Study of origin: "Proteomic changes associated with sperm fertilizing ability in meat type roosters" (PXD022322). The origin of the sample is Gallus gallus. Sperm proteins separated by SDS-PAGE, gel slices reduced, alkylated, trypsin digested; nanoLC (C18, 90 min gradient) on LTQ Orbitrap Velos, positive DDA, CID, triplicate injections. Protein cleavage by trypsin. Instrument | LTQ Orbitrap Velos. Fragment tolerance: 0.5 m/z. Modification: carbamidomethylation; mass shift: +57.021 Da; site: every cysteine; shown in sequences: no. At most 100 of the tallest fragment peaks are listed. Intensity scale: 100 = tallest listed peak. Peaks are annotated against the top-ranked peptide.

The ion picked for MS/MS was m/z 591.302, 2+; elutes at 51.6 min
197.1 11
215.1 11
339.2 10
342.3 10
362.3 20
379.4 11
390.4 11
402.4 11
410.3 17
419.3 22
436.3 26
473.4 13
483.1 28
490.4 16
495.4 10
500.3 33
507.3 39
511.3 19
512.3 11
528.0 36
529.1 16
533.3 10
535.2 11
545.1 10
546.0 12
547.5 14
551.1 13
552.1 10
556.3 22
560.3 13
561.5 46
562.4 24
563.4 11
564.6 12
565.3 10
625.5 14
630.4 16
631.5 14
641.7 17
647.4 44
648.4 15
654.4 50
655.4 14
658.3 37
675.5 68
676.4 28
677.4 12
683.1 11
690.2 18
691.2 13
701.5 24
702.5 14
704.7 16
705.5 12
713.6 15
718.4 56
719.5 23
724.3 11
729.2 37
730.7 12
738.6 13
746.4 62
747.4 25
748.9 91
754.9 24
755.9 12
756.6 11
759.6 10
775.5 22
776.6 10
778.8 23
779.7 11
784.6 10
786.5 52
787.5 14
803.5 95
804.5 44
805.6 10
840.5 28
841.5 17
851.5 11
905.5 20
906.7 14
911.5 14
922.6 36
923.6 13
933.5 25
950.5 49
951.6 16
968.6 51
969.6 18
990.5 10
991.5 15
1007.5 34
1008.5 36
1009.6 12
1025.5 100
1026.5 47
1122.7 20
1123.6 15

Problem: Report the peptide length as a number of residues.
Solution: Peptide length = 11 residues.

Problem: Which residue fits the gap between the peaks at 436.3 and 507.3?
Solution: It works out to 71.0, which fits alanine (A) (residue mass 71.0).

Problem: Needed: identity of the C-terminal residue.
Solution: Arginine, i.e. R.

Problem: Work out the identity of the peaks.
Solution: 379.4 (y3 +FGR); 436.3 (y4 +G); 507.3 (y5 +A); 654.4 (y6 +F); 840.5 (y7 +W); 911.5 (y8 +A); 968.6 (y9 +G); 1025.5 (y10 +G); 342.3 (b4); 675.5 (b6 +WF); 746.4 (b7 +A); 803.5 (b8 +G); 950.5 (b9 +F); 1007.5 (b10 +G); 215.1 (y2-NH3); 419.3 (y4-NH3); 197.1 (b2-NH3); 511.3 (b5-NH3); 658.3 (b6-NH3); 933.5 (b9-NH3); 990.5 (b10-NH3); 655.4 (y6 M+1); 676.4 (b6 M+1); 747.4 (b7 M+1); 804.5 (b8 M+1); 841.5 (y7 M+1); 951.6 (b9 M+1); 969.6 (y9 M+1); 1026.5 (y10 M+1)

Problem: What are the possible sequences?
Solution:
1) RGGAWFAGFGR [secure]

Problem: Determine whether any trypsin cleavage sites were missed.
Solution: 1, namely after R1.

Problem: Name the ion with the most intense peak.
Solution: The peak at m/z 1025.5 belongs to y10, i.e. the last 10 residues (GGAWFAGFGR), charge 1+.

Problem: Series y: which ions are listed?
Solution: y3, y4, y5, y6, y7, y8, y9 and y10.